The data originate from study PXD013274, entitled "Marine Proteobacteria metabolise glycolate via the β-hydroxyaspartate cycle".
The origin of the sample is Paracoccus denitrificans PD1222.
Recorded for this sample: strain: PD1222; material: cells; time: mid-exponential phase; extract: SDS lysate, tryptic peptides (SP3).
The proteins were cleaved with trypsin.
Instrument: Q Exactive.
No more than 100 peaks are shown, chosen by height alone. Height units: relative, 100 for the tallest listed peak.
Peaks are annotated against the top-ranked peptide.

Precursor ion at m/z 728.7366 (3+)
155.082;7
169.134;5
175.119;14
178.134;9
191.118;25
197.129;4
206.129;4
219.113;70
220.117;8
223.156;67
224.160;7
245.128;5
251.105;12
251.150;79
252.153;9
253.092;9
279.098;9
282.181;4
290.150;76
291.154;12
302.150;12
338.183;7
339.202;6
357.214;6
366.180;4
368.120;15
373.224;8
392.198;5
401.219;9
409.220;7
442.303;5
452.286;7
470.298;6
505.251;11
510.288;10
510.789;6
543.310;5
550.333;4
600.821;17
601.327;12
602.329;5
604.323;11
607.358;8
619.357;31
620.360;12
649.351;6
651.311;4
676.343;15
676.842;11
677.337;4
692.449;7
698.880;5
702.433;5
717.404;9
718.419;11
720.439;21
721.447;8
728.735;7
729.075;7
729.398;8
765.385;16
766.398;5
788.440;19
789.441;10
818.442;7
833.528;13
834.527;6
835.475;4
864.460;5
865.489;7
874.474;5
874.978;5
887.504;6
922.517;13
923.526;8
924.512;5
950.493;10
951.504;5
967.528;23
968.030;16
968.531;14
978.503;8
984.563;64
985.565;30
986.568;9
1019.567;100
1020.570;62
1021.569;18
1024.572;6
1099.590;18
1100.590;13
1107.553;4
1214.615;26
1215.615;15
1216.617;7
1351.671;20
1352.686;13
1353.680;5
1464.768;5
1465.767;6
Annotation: 175.119 is y1 +R; 505.251 is y4 +SGW; 604.323 is y5 +V; 717.404 is y6 +L; 788.440 is y7 +A; 887.504 is y8 +V; 984.563 is y9 +P; 1099.590 is y10 +D; 1214.615 is y11 +D; 1351.671 is y12 +H; 676.343 is y12^2; 1464.768 is y13 +I; 874.474 is y16^2 +LGL; 967.528 is y18^2 +SV; 251.150 is b2 +HL; 338.183 is b3 +S; 550.333 is b5 +VL; 607.358 is b6 +G; 720.439 is b7 +L; 833.528 is b8 +I; 543.310 is b10^2 +HD; 600.821 is b11^2 +D; 649.351 is b12^2 +P; 698.880 is b13^2 +V; 865.489 is y16-H2O^2; 702.433 is b7-H2O; 223.156 is a2; 692.449 is a7; 728.735 is precursor^3; 169.134 is PV-CO internal; 197.129 is PV internal; 253.092 is HD internal; 357.214 is SVLG internal; 366.180 is IHD internal; 368.120 is HDD internal; 224.160 is a2 13C; 252.153 is b2 13C; 601.327 is b11^2 13C; 676.842 is y12^2 13C; 721.447 is b7 13C; 729.075 is precursor^3 13C; 789.441 is y7 13C; 834.527 is b8 13C; 874.978 is y16^2 13C; 968.030 is y18^2 13C; 968.531 is y18^2 13C2; 985.565 is y9 13C; 986.568 is y9 13C2; 1100.590 is y10 13C; 1215.615 is y11 13C; 1216.617 is y11 13C2; 1352.686 is y12 13C; 1353.680 is y12 13C2; 1465.767 is y13 13C
Plausible peptides:
1) HLSVLGLIHDDPVALVSGWR [99%]
Elemental formula: C100H158N28O27; Error: +1.3 ppm; Matched intensity: 53%; Backbone bonds with an ion: 16 of 19; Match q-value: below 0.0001; Neutral mass: 2183.188 Da; Order taken from the database: H1-L2, S17-W19